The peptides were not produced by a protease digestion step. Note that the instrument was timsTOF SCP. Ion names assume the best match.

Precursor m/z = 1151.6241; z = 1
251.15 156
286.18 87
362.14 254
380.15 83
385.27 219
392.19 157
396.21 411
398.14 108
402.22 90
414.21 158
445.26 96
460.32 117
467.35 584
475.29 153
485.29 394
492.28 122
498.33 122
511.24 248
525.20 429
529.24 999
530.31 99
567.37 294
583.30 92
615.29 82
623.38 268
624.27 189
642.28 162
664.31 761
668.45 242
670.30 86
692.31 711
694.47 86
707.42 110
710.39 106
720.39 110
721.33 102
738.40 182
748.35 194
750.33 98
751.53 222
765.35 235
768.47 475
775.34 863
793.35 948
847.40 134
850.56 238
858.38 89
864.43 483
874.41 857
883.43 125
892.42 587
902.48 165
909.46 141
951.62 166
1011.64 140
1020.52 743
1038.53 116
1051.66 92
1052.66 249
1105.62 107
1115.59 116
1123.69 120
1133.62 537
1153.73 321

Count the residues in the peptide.
9 amino acid residues.

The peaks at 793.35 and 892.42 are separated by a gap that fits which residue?
The gap is 99.07, which matches valine (V), residue mass 99.07.

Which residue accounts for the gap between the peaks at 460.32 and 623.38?
The two peaks differ by 163.06; this matches tyrosine (Y), residue mass 163.06.

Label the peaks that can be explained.
251.15 → b2
362.14 → int DYT-H2O
380.15 → int DYT
392.19 → int LYD
414.21 → b3
460.32 → y4
492.28 → int YTVK
511.24 → b4-H2O
529.24 → b4
623.38 → y5
664.31 → a5
692.31 → b5
720.39 → y6-H2O
738.40 → y6
765.35 → a6
775.34 → b6-H2O
793.35 → b6
864.43 → a7
874.41 → b7-H2O
892.42 → b7
1020.52 → b8
1133.62 → parent-H2O

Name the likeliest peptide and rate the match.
{"HLYDYTVKL": "high"}

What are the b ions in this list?
b2, b3, b4, b5, b6, b7 and b8.

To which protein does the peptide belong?
Huntingtin-interacting protein 1 (HIP1, O00291), residues 234 to 242.

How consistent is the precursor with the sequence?
The calculated m/z equals 1151.6095; accordingly, the error equals +12.6 ppm.